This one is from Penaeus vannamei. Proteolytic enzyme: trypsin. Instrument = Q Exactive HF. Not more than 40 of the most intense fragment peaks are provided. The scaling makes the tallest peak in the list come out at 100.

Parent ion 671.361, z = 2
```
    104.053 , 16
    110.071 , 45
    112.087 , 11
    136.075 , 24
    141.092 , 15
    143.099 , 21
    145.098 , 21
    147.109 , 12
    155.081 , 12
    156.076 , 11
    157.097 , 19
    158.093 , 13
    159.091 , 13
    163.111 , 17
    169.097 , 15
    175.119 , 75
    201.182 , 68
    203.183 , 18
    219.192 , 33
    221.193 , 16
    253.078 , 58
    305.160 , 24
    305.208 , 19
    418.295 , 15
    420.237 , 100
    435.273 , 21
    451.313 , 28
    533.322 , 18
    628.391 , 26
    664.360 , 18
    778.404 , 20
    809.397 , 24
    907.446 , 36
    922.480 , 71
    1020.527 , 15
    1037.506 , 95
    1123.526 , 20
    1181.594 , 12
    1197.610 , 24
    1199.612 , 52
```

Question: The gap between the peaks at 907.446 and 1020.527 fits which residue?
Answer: Gap 113.081: leucine or isoleucine (L/I), residue mass 113.084.

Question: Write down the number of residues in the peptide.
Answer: 8 amino acid residues.

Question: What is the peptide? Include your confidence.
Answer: (+304.21)-DLMNEIFR
Confidence: almost certain

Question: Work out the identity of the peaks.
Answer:
175.119	y1
435.273	y3
809.397	y6
922.480	y7
420.237	b1
533.322	b2
664.360	b3
778.404	b4
907.446	b5
1020.527	b6
158.093	y1-17
305.160	y2-17
104.053	immonium M
112.087	immonium R-17

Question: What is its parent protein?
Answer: Uncharacterized protein (C7M84_015839, A0A3R7SLQ6), residues 160 to 167.

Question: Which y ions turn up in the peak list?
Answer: y1, y3, y6 and y7.